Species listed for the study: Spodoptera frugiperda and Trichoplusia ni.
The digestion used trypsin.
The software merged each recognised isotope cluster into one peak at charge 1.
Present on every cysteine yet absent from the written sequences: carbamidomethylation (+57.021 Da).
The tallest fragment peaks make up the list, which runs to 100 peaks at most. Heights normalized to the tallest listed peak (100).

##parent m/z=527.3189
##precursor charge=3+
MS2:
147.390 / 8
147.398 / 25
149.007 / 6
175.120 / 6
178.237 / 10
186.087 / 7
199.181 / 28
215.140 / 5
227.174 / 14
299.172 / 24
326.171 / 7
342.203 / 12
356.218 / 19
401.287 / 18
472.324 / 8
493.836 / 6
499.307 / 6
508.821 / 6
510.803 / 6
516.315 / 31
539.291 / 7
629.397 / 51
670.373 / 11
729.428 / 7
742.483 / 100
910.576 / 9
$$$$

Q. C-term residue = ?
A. Arginine, i.e. R.

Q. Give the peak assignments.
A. y1 +R at 175.120, y3 +LI at 401.287, y4 +D at 516.315, y5 +I at 629.397, y6 +L at 742.483, y8 +PA at 910.576, b2 +LI at 227.174, b3 +E at 356.218, b6 +ISN at 670.373, a2 at 199.181, int(LID) at 342.203

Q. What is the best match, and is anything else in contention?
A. LIEISNPALIDLIR
Match probability: 0.99
Also possible: none

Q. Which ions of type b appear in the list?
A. b2, b3 and b6.

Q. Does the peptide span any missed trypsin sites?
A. No, none.

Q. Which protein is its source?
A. Lon protease homolog, mitochondrial (LOC118273902, A0A9R0DBQ1, Spodoptera frugiperda), residues 126 to 139; number of other genes with the same peptide: 2.

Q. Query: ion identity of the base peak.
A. The peak at m/z 742.483 is assigned to y6, which represents the last 6 residues (LIDLIR), charge 1+.